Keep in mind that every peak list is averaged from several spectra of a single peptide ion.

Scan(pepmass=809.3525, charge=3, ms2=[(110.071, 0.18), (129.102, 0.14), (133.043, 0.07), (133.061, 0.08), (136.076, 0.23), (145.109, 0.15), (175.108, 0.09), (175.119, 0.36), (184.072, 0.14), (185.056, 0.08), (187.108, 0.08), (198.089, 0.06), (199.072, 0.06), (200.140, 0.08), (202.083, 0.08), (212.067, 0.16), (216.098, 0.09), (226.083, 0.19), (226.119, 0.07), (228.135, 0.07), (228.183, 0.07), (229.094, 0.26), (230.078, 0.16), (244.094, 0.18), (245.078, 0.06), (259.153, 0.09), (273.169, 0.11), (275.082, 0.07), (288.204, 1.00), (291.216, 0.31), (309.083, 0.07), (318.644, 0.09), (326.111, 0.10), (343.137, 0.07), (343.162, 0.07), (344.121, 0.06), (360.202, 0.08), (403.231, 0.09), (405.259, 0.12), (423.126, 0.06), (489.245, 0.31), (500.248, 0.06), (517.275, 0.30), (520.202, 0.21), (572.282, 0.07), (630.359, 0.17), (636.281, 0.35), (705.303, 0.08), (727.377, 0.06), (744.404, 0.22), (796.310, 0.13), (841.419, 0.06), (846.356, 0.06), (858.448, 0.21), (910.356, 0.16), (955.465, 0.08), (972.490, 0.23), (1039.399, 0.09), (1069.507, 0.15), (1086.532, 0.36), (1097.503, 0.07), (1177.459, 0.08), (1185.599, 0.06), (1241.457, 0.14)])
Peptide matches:
- [iTRAQ4plex]-QSEM[Oxidation]C[Carbamidomethyl]NESDVNNNNINDIR (99%)
Mods: an iTRAQ 4-plex tag on the N-terminus, oxidation on M4 and carbamidomethylation on C5; Molecular formula: C90[13C]3H152N31[15N]O40S2; Explained intensity: 70%; Cleavages seen: 17 of 18; Residues the ladder does not order: S8-D9
Annotation:
y1 175.119
y2 288.204
y3 403.231
y4 517.275
y5 630.359
y6 744.404
y7 858.448
y8 972.490
y9 1086.532
y10 1185.599
b1 273.169
b2 360.202
b3 489.245
b4 636.281
b5 796.310
b6 910.356
b7 1039.399
b9 1241.457
y4-NH3 500.248
y6-NH3 727.377
y7-NH3 841.419
y8-NH3 955.465
y9-NH3 1069.507
b4-CH4SO 572.282
b6-CH4SO 846.356
b9-CH4SO 1177.459
int. NI-CO 200.140
int. ND-CO 202.083
int. NE-CO 216.098
int. NE-H2O 226.083
int. NI 228.135
int. NN 229.094
int. ND 230.078
int. NE 244.094
int. C[Carbamidomethyl]N 275.082
int. NNN 343.137
int. IND 343.162
imm(C(cam)) 133.043
tag ion 145.109

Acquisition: The sample derives from Plasmodium falciparum. Method used for fragmentation: HCD.